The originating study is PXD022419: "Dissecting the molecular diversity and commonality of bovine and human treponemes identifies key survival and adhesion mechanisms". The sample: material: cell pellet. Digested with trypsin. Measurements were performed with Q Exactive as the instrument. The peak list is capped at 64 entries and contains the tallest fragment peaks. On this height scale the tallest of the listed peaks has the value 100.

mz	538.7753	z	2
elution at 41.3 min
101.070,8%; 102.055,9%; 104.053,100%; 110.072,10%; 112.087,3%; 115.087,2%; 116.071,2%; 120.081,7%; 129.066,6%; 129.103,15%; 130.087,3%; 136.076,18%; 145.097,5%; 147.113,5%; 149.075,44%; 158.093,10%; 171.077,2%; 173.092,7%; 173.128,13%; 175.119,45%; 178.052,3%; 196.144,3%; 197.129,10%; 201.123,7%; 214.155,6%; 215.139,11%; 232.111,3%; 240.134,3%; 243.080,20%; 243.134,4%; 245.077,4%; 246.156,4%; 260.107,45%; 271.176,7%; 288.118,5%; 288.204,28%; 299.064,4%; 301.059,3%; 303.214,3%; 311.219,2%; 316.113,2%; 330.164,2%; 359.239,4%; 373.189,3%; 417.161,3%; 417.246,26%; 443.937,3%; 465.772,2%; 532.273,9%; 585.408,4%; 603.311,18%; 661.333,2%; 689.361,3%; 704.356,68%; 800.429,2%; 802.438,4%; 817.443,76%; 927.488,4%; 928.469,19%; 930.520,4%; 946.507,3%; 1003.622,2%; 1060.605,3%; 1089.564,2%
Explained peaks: y1 = 175.119, y2 = 288.204, y3 = 417.246, y4 = 532.273, y5 = 603.311, y6 = 704.356, y7 = 817.443, b2 = 260.107, b3 = 373.189, y1-NH3 = 158.093, y2-NH3 = 271.176, y8-H2O = 927.488, y8-NH3 = 928.469, b2-NH3 = 243.080, a2 = 232.111, internal TA-CO = 145.097, internal TA = 173.092, internal IT-H2O = 197.129, internal IT = 215.139, internal EL = 243.134, internal DE = 245.077, internal TAD = 288.118, internal ADE = 316.113, internal TADE = 417.161, imm(Q) = 101.070, imm(E) = 102.055, imm(M) = 104.053, imm(R-NH3) = 112.087
Candidate sequences:
  MQITADELR [99%]
Modified residues: none
Matched intensity: 73%
Bond coverage: 7 of 8
Order not shown by the fragments: M1-Q2